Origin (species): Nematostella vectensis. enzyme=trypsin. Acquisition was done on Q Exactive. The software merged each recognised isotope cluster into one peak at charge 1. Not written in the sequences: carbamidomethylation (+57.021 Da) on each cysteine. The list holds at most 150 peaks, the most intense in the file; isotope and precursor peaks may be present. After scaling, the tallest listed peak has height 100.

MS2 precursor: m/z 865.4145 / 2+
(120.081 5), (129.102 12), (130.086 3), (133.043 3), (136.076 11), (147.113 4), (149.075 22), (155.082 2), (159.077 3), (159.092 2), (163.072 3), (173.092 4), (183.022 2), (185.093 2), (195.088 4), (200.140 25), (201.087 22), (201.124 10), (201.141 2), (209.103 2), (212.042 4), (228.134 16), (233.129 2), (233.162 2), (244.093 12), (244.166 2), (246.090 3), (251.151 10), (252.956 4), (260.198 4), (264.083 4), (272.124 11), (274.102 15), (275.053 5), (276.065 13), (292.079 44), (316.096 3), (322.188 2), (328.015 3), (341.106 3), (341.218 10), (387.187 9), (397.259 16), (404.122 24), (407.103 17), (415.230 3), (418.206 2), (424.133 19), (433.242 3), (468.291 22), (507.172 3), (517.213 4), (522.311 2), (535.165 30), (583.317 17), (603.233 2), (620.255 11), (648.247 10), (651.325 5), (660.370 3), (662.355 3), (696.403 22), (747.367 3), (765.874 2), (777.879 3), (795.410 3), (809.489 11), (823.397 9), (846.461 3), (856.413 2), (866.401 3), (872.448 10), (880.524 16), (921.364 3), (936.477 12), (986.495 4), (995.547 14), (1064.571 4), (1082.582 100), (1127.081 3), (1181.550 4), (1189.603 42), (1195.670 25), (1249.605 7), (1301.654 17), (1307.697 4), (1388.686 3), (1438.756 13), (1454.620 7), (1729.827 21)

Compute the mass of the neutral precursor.
Neutral mass: 1728.814 Da; formula: (m/z − 1.00728) × 2.

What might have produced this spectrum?
* MCDQISDAILDAHLK: 99%

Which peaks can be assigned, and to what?
147.11 y1 | 260.20 y2 | 397.26 y3 | 468.29 y4 | 583.32 y5 | 696.40 y6 | 809.49 y7 | 880.52 y8 | 995.55 y9 | 1082.58 y10 | 1195.67 y11 | 662.36 y12^2 | 1438.76 y13 | 292.08 b2 | 407.10 b3 | 535.17 b4 | 648.25 b5 | 129.10 y1-H2O | 130.09 y1-NH3 | 1064.57 y10-H2O | 264.08 a2 | 507.17 a4 | 620.26 a5 | 856.41 precursor-H2O^2 | 1729.83 precursor | 201.12 internal-IS | 209.10 internal-AH | 244.09 internal-DQ | 251.15 internal-HL | 274.10 internal-SDA | 276.07 internal-CD | 322.19 internal-AHL | 387.19 internal-ISDA | 404.12 internal-CDQ | 133.04 Imm-C(cam)